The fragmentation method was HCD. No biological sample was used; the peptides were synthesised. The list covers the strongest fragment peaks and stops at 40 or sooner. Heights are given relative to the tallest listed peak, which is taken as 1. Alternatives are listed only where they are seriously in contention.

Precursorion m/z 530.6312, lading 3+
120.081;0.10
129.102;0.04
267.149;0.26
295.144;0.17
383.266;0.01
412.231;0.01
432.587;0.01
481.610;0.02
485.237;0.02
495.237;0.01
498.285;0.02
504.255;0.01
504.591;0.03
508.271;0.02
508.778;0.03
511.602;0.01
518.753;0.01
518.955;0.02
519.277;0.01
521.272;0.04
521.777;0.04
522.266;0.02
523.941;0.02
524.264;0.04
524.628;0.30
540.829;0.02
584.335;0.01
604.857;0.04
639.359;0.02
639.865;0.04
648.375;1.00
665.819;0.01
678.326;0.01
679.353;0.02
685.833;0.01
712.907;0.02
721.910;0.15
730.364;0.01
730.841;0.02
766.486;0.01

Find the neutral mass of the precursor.
Multiplying (m/z − 1.00728) by 3 gives a neutral mass of 1588.872 Da.

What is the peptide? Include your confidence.
1. FFSQNSILIKHQK 99%

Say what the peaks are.
ion	m/z
y11++	648.375
prec-H2O+++	524.628
a2+	267.149
b2+	295.144
y12++	721.910
imm(F)	120.081
y10++	604.857
y1-H2O+	129.102
y11-NH3++	639.865
y11-H2O++	639.359
y9++	540.829
y12+++	481.610
y12-H2O++	712.907
y11+++	432.587
y6+	766.486
y3+	412.231